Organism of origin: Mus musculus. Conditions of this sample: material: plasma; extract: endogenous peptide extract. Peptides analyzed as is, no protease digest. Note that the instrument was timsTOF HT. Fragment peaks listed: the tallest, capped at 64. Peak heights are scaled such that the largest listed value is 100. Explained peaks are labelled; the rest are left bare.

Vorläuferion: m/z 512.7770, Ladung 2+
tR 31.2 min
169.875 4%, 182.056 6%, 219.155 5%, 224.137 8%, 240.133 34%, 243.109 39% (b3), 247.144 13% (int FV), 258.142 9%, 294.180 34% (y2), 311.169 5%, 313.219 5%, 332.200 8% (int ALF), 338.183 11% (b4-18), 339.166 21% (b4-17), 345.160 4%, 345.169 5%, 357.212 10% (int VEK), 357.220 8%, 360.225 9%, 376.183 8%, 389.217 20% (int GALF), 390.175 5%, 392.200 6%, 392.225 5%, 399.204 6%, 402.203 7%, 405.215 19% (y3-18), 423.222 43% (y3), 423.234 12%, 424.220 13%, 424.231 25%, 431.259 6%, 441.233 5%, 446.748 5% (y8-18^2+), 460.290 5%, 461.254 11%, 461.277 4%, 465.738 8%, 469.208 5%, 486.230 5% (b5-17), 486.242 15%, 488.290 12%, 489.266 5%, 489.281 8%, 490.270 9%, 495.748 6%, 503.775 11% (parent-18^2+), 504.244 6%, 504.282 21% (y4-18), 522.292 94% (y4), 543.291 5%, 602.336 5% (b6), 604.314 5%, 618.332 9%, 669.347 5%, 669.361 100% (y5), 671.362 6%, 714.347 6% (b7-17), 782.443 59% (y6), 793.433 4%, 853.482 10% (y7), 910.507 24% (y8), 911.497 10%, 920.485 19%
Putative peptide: NGALFVEKF (0.99)
Calculated mass: 1023.5389 Da
Precursor mass error: +0.5 ppm
Intensity explained: 61%
Bond coverage: 7 of 8
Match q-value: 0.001
Precursor neutral mass: 1023.539 Da
Order taken from the database: K8-F9